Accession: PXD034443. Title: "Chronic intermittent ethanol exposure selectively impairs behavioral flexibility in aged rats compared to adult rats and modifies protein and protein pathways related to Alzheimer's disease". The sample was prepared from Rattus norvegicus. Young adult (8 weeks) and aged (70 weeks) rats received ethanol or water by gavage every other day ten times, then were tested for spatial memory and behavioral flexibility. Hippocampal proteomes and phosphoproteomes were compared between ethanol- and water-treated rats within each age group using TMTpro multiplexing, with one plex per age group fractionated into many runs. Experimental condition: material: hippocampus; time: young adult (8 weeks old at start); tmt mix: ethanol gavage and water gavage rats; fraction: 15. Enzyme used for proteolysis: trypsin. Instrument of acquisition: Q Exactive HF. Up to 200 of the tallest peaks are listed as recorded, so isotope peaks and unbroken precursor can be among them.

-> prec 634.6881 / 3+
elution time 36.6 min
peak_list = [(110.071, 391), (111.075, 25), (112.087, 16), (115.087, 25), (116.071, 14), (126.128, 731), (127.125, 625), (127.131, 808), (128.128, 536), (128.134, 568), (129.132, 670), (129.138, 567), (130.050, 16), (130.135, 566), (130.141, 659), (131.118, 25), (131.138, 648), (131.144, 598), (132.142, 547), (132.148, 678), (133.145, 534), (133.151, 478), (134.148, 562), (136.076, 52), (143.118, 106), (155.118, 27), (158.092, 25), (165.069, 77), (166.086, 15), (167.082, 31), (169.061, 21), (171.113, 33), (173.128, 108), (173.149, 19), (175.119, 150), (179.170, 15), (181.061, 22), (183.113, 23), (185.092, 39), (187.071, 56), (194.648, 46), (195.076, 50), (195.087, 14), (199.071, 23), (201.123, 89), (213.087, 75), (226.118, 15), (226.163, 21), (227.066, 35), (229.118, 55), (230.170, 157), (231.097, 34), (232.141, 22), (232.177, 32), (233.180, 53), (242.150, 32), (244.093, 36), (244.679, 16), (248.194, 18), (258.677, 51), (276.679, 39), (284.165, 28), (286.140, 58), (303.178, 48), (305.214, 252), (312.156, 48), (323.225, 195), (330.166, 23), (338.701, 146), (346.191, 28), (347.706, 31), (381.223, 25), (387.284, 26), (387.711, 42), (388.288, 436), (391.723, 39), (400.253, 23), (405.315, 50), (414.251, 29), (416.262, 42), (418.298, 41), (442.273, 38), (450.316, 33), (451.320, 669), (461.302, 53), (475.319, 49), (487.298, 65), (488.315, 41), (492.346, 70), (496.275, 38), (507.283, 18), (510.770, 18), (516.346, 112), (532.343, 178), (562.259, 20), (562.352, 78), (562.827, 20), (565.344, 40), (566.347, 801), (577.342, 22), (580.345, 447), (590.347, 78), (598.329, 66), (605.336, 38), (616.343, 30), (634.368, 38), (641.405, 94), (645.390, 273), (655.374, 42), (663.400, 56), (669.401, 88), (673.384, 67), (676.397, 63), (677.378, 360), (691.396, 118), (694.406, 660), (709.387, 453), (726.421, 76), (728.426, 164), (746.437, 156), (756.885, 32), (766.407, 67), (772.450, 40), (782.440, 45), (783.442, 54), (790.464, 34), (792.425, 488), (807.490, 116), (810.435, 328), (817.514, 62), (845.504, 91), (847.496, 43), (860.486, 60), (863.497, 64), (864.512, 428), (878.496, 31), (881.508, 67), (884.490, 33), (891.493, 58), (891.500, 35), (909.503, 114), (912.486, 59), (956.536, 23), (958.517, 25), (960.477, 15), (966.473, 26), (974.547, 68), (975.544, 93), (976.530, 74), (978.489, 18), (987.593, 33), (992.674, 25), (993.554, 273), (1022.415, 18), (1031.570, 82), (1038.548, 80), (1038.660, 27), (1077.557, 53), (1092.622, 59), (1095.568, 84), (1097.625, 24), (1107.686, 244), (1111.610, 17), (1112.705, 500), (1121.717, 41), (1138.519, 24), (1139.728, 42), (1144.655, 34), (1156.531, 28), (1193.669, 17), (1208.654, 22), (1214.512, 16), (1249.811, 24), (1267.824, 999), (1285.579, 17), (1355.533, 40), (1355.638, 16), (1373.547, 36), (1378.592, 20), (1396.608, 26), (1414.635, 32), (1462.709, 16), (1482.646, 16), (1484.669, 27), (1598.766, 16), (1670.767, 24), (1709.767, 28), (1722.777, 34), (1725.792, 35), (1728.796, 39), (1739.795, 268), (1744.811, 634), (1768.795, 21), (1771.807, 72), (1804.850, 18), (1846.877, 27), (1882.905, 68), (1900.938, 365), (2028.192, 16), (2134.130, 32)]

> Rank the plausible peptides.
- M[+15.9949]K[+304.2071]ETVEGLQDK[+304.2071] | near certain

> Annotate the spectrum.
127.131 = reporter, 566.347 = y2, 126.128 = reporter, 132.148 = reporter, 129.132 = reporter, 451.320 = y1, 694.406 = y3, 130.141 = reporter, 131.138 = reporter, 127.125 = reporter, 131.144 = reporter, 128.134 = reporter, 129.138 = reporter, 130.135 = reporter, 134.148 = reporter, 132.142 = reporter, 128.128 = reporter, 133.145 = reporter, 792.425 = b4-H2O, 133.151 = reporter, 709.387 = b3, 580.345 = b2, 864.512 = y5, 677.378 = y3-NH3, 810.435 = b4, 645.390 = b3-CH4SO, 993.554 = y6, 305.214 = whole tag, 746.437 = b4-CH4SO, 338.701 = y3-H2O(2+), 807.490 = y4, 909.503 = b5, 516.346 = b2-CH4SO, 975.544 = y6-H2O, 845.504 = b5-CH4SO, 1095.568 = b7, 1031.570 = b7-CH4SO, 1038.548 = b6, 976.530 = y6-NH3, 974.547 = b6-CH4SO, 881.508 = a5, 676.397 = y3-H2O, 1092.622 = y7, 891.493 = b5-H2O, 286.140 = internal VEG, 663.400 = internal K[+304.2071]ET, 1077.557 = b7-H2O, 312.156 = internal ETV-H2O, 782.440 = a4, 790.464 = y4-NH3, 1144.655 = b8-CH4SO, 347.706 = y3(2+), 346.191 = b3-H2O(2+), 330.166 = internal ETV, 1208.654 = b8, 226.163 = y1(2+), 510.770 = b6-H2O(2+), 1193.669 = y8

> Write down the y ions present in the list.
y1, y2, y3, y4, y5, y6, y7 and y8.